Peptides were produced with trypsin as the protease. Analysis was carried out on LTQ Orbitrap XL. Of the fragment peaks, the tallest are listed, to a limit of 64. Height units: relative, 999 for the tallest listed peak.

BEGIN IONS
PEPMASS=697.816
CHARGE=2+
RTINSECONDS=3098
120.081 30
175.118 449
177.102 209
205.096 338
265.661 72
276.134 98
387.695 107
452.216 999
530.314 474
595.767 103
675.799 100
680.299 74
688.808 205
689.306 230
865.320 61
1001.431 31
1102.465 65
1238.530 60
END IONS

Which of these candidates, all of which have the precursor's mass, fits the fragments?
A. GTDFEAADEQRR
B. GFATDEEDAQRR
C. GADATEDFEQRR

Best fit: B
b and y ions matched: 2 for A, 8 for B and 1 for C.

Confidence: 99%
Peaks accounted for: F immonium 120.081 | y1 175.118 | a2 177.102 | b2 205.096 | b3 276.134 | y6^2+ 387.695 | y7^2+ 452.216 | y4 530.314 | y10^2+ 595.767 | precursor-18^2+ 688.808 | precursor-17^2+ 689.306 | b8 865.320 | y8-17 1001.431 | y9-17 1102.465